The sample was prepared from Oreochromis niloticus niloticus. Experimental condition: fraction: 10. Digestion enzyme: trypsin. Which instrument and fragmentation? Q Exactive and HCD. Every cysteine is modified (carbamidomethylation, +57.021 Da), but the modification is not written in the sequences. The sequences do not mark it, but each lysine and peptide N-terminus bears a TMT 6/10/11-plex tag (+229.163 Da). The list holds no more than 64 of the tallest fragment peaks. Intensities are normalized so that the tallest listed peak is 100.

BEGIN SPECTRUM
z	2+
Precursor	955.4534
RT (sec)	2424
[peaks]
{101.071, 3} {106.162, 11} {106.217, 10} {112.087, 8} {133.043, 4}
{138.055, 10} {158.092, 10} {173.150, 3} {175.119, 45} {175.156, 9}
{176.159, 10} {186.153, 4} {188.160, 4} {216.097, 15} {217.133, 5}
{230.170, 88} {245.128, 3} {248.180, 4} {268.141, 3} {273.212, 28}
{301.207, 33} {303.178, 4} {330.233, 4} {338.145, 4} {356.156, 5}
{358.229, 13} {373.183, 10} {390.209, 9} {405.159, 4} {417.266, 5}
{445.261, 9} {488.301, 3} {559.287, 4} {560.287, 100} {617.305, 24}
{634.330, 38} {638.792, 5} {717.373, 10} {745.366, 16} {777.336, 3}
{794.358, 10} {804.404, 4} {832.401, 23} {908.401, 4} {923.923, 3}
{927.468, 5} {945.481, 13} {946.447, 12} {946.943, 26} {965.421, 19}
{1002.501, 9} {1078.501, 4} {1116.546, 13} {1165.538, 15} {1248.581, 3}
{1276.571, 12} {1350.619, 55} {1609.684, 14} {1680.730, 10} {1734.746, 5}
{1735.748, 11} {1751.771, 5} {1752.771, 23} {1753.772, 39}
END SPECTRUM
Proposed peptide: AGSDGQSIGNCPFSQR (0.99)
Bond coverage: 14 of 15 | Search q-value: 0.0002 | Neutral mass: 1908.892 Da
Fragment assignments: 175.119 (y1), 303.178 (y2), 390.209 (y3), 634.330 (y5), 794.358 (y6), 908.401 (y7), 965.421 (y8), 1078.501 (y9), 1165.538 (y10), 1350.619 (y12), 1609.684 (y15), 301.207 (b1), 358.229 (b2), 445.261 (b3), 560.287 (b4), 617.305 (b5), 745.366 (b6), 832.401 (b7), 945.481 (b8), 1002.501 (b9), 1116.546 (b10), 1276.571 (b11), 158.092 (y1-NH3), 373.183 (y3-NH3), 777.336 (y6-NH3), 638.792 (y11-NH3^2+), 927.468 (b8-H2O), 273.212 (a1), 330.233 (a2), 417.266 (a3), 717.373 (a6), 804.404 (a7), 1248.581 (a11), 946.447 (precursor-H2O^2+), 946.943 (precursor-NH3^2+), 216.097 (internal QS), 217.133 (internal PF-CO), 245.128 (internal PF), 405.159 (internal CPF), 101.071 (imm Q), 112.087 (imm R-NH3), 133.043 (imm C(cam)), 230.170 (intact tag)